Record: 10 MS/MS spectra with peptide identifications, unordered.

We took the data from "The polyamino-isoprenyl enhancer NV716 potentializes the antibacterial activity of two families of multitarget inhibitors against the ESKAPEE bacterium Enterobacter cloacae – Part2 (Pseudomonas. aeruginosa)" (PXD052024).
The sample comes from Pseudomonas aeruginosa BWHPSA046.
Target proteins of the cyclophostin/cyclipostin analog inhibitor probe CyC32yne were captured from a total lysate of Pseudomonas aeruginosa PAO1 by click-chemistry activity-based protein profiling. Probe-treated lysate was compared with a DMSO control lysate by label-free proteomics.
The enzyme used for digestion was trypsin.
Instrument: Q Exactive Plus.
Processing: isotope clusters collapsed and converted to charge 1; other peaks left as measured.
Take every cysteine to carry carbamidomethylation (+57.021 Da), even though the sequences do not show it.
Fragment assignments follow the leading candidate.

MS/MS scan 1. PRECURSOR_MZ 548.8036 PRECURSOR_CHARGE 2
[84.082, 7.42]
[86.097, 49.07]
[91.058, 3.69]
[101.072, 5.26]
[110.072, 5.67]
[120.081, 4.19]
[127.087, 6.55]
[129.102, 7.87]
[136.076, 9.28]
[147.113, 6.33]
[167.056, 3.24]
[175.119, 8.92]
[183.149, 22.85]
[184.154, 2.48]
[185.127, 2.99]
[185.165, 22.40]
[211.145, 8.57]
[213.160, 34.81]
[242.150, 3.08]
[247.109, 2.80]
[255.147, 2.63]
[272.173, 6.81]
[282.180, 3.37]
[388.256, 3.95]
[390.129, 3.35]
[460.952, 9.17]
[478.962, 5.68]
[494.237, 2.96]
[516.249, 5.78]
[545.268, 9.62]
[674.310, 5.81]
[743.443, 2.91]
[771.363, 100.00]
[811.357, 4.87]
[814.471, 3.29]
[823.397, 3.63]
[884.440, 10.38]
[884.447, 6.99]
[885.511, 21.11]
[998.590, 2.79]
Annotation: 175.119 [y1], 272.173 [y2], 545.268 [y5], 674.310 [y6], 771.363 [y7], 884.447 [y8], 213.160 [b2], 255.147 [y2-NH3], 185.165 [a2], 183.149 [internal LP-CO], 211.145 [internal LP], 86.097 [imm(L/I)], 184.154 [internal LP-CO isotope]
Candidates, best first:
  IVLPEGSEPR, firm
Molecular formula: C48H81N13O16
Bonds covered: 6 of 9
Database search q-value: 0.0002

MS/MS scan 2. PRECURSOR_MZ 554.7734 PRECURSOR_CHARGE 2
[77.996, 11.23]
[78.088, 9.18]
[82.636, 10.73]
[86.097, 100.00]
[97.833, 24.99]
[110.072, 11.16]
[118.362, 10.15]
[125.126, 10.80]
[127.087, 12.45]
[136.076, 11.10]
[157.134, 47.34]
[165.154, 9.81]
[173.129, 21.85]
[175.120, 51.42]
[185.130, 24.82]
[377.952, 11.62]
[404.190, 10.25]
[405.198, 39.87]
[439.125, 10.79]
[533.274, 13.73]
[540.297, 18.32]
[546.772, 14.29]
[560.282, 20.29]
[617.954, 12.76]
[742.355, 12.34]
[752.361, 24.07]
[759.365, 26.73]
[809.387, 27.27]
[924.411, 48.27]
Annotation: 175.120 [y1], 540.297 [y4], 752.361 [y6], 809.387 [y7], 405.198 [y7^2], 924.411 [y8], 185.130 [b2], 157.134 [a2], 86.097 [imm(L/I)], 110.072 [imm(H)]
Candidates, best first:
  LADGPDEVHR, firm
Molecular formula: C46H73N15O17
Bonds covered: 5 of 9
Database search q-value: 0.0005

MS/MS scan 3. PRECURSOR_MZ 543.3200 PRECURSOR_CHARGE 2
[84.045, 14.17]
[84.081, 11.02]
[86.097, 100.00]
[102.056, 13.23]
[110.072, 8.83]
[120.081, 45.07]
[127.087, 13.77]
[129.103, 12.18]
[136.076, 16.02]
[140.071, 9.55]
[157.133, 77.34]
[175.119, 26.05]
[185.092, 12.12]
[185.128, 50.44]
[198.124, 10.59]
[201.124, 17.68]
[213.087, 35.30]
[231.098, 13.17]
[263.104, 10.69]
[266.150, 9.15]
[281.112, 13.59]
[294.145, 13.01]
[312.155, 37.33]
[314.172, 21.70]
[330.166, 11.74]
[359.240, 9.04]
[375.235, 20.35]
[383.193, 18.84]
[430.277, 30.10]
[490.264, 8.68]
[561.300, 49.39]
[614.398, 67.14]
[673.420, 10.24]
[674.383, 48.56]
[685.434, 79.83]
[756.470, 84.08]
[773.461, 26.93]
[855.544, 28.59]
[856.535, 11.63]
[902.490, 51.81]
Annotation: 175.119 [y1], 359.240 [y3], 430.277 [y4], 614.398 [y6], 685.434 [y7], 756.470 [y8], 855.544 [y9], 231.098 [b2], 330.166 [b3], 213.087 [b2-H2O], 312.155 [b3-H2O], 383.193 [b4-H2O], 102.056 [a1], 157.133 [internal AL-CO], 185.128 [internal AL], 201.124 [internal TV], 84.045 [imm(E-H2O)], 86.097 [imm(L/I)]
Candidates, best first:
  ETVAAALAIAR, firm
Molecular formula: C47H84N14O15
Bonds covered: 7 of 10
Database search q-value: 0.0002

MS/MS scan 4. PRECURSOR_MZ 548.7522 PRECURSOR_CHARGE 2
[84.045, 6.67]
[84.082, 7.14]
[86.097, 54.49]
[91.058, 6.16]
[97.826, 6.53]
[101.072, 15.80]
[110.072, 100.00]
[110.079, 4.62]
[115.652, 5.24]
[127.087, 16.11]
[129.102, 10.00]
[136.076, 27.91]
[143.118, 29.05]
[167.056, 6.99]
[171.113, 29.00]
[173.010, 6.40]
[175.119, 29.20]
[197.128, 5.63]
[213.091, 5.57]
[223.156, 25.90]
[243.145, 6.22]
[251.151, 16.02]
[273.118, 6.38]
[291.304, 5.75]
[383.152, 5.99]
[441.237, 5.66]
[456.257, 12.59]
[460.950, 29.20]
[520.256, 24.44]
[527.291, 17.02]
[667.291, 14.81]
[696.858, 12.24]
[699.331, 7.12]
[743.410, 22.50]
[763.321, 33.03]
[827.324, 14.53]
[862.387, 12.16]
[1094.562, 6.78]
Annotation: 175.119 [y1], 520.256 [y4], 667.291 [y5], 827.324 [y6], 171.113 [b2], 456.257 [y4-CH4SO], 763.321 [y6-CH4SO], 862.387 [y7-CH4SO], 143.118 [a2], 86.097 [imm(L/I)]
Candidates, best first:
  GLVCM(+15.99)PM(+15.99)TR, firm
Molecular formula: C43H77N13O14S3
Bonds covered: 5 of 8
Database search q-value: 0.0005

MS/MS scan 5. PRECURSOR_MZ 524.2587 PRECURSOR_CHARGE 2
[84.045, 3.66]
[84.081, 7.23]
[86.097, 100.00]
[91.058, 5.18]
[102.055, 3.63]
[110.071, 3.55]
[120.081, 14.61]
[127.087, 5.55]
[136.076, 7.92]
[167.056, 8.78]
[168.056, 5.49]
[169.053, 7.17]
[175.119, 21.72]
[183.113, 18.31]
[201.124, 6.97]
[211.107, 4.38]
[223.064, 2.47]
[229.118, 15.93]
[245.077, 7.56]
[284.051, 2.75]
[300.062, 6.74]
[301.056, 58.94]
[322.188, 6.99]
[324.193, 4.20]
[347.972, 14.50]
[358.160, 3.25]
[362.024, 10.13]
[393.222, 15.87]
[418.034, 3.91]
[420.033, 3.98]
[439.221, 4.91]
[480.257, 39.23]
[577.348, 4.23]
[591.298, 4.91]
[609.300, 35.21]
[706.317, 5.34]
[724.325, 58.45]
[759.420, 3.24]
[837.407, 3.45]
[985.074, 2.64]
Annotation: 175.119 [y1], 322.188 [y2], 393.222 [y3], 480.257 [y4], 609.300 [y5], 724.325 [y6], 837.407 [y7], 211.107 [b2], 324.193 [b3], 439.221 [b4], 591.298 [y5-H2O], 706.317 [y6-H2O], 84.045 [a1], 183.113 [a2], 201.124 [internal LD-CO], 229.118 [internal LD], 245.077 [internal DE], 358.160 [internal LDE], 86.097 [imm(L/I)], 102.055 [imm(E)], 120.081 [imm(F)]
Candidates, best first:
  (-17.03)-QVLDESAFR, firm
Molecular formula: C46H70N12O16
Bonds covered: 7 of 8
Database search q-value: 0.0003

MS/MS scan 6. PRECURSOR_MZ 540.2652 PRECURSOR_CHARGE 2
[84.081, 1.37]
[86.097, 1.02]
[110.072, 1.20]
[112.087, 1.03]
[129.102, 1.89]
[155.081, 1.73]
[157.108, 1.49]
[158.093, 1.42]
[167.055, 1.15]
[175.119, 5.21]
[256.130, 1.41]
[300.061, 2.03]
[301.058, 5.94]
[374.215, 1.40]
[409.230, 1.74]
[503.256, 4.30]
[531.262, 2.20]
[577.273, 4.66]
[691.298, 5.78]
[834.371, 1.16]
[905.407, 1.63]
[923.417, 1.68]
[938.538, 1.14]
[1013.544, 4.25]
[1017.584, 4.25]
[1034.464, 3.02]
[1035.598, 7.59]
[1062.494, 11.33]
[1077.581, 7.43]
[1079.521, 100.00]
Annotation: 175.119 [y1], 374.215 [y4], 503.256 [y5], 923.417 [y9], 577.273 [b5], 834.371 [b8], 905.407 [b9], 157.108 [y1-H2O], 158.093 [y1-NH3], 531.262 [parent-H2O^2], 1079.521 [parent], 112.087 [imm(R-NH3)]
Candidates, best first:
  RFTGDEGAAR, good
Molecular formula: C44H70N16O16
Bonds covered: 5 of 9
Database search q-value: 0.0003

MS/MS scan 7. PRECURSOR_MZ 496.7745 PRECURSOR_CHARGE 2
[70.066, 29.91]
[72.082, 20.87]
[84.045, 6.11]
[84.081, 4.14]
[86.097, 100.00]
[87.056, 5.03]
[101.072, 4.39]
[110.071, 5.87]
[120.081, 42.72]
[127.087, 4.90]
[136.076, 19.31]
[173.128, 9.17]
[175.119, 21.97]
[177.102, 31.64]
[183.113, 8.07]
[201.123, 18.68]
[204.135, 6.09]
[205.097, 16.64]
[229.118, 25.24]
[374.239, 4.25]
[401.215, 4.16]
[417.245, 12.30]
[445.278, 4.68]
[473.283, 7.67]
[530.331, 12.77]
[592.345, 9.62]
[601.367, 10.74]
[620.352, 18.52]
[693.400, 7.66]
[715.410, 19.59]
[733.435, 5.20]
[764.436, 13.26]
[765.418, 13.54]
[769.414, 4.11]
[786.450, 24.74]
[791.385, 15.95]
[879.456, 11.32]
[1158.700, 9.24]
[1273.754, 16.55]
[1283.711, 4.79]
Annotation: 204.135 [y2], 374.239 [y4], 445.278 [y5], 592.345 [y6], 693.400 [y7], 764.436 [y8], 879.456 [y9], 229.118 [b2], 201.123 [a2], 84.081 [imm(K-NH3)], 86.097 [imm(L/I)], 120.081 [imm(F)]
Candidates, best first:
  LDATFAGLGK, firm
Molecular formula: C45H73N11O14
Bonds covered: 7 of 9
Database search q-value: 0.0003

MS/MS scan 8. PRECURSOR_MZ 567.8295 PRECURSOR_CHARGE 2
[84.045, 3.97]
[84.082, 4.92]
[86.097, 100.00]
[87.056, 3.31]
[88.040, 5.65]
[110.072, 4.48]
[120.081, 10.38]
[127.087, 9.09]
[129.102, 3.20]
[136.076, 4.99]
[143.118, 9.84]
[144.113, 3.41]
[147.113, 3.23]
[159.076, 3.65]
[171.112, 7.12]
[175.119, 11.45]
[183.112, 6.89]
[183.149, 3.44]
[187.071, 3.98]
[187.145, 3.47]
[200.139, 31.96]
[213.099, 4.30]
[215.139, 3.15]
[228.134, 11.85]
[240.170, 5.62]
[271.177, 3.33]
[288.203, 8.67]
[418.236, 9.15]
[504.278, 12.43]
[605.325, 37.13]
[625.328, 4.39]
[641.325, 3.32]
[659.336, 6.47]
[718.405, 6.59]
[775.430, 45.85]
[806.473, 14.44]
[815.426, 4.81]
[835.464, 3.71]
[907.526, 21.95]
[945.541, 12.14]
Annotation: 147.113 [y1], 806.473 [y8], 907.526 [y9], 228.134 [b2], 129.102 [y1-H2O], 87.056 [a1], 200.139 [a2], 143.118 [internal GI-CO], 159.076 [internal TG], 171.112 [internal GI], 187.145 [internal LT-CO], 215.139 [internal LT], 84.082 [imm(K-NH3)], 86.097 [imm(L/I)], 120.081 [imm(F)]
Candidates, best first:
  NLTGGIATLFK, good
Molecular formula: C52H87N13O15
Bonds covered: 3 of 10
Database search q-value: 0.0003

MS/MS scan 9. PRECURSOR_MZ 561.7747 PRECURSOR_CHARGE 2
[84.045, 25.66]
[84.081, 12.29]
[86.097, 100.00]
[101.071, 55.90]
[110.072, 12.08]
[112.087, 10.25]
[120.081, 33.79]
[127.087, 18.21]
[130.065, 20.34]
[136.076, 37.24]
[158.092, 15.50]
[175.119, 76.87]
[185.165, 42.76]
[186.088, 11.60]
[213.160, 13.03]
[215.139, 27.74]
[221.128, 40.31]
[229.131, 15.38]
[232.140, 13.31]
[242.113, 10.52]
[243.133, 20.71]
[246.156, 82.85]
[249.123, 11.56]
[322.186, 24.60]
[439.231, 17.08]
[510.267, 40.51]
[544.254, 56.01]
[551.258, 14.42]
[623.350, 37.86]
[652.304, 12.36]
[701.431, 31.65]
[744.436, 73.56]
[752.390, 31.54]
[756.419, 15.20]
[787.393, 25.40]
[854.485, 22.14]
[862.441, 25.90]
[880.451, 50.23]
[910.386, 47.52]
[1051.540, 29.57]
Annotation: 175.119 [y1], 232.140 [y2], 551.258 [y5], 652.304 [y6], 910.386 [y8], 213.160 [b2], 158.092 [y1-NH3], 185.165 [a2], 84.045 [imm(E-H2O)], 86.097 [imm(L/I)], 112.087 [imm(R-NH3)], 120.081 [imm(F)]
Candidates, best first:
  LVEETGFDGR, firm
Molecular formula: C48H75N13O18
Bonds covered: 5 of 9
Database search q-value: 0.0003

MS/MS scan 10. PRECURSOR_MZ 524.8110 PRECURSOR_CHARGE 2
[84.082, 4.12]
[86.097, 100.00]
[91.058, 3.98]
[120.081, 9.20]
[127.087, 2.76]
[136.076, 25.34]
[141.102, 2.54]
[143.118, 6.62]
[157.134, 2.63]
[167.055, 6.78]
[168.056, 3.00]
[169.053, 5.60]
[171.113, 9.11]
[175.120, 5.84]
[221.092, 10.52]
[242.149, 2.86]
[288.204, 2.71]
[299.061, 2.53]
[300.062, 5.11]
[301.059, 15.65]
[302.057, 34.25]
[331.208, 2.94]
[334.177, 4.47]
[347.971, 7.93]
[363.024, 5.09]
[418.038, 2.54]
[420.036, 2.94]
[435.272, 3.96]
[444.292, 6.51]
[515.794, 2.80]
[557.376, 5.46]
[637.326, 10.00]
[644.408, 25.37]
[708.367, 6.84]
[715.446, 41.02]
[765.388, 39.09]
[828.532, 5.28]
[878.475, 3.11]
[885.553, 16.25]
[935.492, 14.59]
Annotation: 175.120 [y1], 331.208 [y3], 444.292 [y4], 557.376 [y5], 644.408 [y6], 715.446 [y7], 828.532 [y8], 885.553 [y9], 221.092 [b2], 334.177 [b3], 143.118 [internal GI-CO], 171.113 [internal GI], 242.149 [internal GIA], 86.097 [imm(L/I)], 136.076 [imm(Y)]
Candidates, best first:
  YGIASLLVGR, firm
Molecular formula: C48H81N13O13
Bonds covered: 8 of 9
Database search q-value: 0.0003